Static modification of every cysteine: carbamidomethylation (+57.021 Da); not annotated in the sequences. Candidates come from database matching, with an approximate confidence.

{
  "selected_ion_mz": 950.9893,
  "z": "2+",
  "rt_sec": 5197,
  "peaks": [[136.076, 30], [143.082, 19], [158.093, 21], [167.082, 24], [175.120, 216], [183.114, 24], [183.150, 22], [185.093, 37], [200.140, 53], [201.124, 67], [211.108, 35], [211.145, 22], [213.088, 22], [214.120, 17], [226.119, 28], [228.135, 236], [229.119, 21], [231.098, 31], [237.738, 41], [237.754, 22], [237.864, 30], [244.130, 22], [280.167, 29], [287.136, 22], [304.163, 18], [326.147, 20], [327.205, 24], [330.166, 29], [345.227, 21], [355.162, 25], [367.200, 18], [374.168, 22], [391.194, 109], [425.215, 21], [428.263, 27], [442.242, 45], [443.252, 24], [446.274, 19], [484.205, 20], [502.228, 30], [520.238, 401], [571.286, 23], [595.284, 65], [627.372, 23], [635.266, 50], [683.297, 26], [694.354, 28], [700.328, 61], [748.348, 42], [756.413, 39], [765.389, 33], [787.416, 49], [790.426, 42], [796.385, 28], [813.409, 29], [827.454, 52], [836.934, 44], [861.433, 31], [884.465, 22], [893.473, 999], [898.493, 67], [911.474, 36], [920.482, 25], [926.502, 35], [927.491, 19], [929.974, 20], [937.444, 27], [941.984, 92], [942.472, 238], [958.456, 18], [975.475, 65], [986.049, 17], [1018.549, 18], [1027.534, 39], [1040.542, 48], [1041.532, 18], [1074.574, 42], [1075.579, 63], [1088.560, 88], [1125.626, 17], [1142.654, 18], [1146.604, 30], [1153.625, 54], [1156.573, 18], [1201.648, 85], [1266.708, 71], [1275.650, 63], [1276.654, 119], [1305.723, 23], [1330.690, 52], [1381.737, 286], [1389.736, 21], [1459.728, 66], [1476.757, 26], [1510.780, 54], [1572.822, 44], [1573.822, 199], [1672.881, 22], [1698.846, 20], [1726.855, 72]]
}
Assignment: DIGREEILNILDESER
Assignment confidence: very high, 99%
Intensity explained: 67%
Bond coverage: 14 of 15
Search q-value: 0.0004
Protein: Aspartate carbamoyltransferase catalytic subunit (pyrB, Q6LWQ0)
Protein positions: 9-24
Species: Methanococcus maripaludis
Observed mass: 1899.964 Da
Annotation:
158.09,y1-NH3
175.12,y1
200.14,internal LN-CO
201.12,a2
211.11,b2-H2O
228.14,internal LN
229.12,b2
287.14,y2-NH3
304.16,y2
374.17,y3-NH3
391.19,y3
425.22,b4-NH3
442.24,b4
502.23,y4-H2O
520.24,y4
571.29,b5
635.27,y5
683.30,b6-NH3
700.33,b6
748.35,y6
796.39,b7-NH3
813.41,b7
836.93,y14(2+)
861.43,y7
884.47,y15-H2O(2+)
893.47,y15(2+)
926.50,b8
941.98,p-H2O(2+)
942.47,p-NH3(2+)
958.46,y8-NH3
975.48,y8
1040.54,b9
1088.56,y9
1125.63,a10
1153.63,b10
1201.65,y10
1266.71,b11
1330.69,y11
1381.74,b12
1459.73,y12
1510.78,b13
1726.86,b15

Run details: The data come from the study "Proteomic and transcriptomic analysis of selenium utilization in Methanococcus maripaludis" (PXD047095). Species sampled: Methanococcus maripaludis. Experimental condition: strain: JJ (DSM 2067); genome: CP026606; material: cells; medium: McSe medium. Peptides were produced with trypsin as the protease. Spectra were acquired by HCD fragmentation; the instrument was Q Exactive.